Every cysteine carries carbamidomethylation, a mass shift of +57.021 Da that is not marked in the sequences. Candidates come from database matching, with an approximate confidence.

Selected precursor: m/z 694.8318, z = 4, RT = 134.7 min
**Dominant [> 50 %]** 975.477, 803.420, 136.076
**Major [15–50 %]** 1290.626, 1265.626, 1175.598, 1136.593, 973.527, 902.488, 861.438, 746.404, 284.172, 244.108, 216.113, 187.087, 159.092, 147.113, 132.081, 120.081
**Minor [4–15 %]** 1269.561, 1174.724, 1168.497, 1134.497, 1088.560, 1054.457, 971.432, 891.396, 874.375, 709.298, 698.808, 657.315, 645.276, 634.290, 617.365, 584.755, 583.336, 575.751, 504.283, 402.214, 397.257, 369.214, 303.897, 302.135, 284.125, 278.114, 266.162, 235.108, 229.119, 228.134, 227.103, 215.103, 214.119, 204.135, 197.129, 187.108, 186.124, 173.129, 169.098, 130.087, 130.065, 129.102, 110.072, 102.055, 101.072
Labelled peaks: 147.11: y1 +K, 284.17: y2 +H, 397.26: y3 +I, 583.34: y4 +W, 746.40: y5 +Y, 803.42: y6 +G, 402.21: y6^2+, 902.49: y7 +V, 973.53: y8 +A, 1136.59: y9 +Y, 1265.63: y10 +E, 244.11: b2 +GW, 971.43: b9, 1134.50: b10 +Y, 129.10: y1-H2O, 130.09: y1-NH3, 266.16: y2-H2O, 216.11: a2, 186.12: internal NV-CO, 214.12: internal NV, 228.13: internal AVG, 229.12: internal VE, 235.11: internal YA, 278.11: internal YN, 101.07: Q immonium, 102.06: E immonium, 110.07: H immonium, 136.08: Y immonium, 159.09: W immonium
Peptide call: GWQDRGPSSYYNVEYAVGYWIHK at M+1, high, 90%
Monoisotopic mass: 2774.2877 Da; Protein match: Chitinase-3-like protein 2 (CHI3L2, Q15782); Protein positions: 233-255; Organism: Homo sapiens; Order not fixed by the main ion series: G1-W2, Q3-S9, Y11-V13

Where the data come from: Sample: Homo sapiens. Sample details: material: stimulated saliva; extract: LysC and trypsin digest; method: nano-LC C18 reversed phase, Q Exactive HF, top12 DDA HCD. Enzyme used for proteolysis: trypsin. Fragmentation | HCD.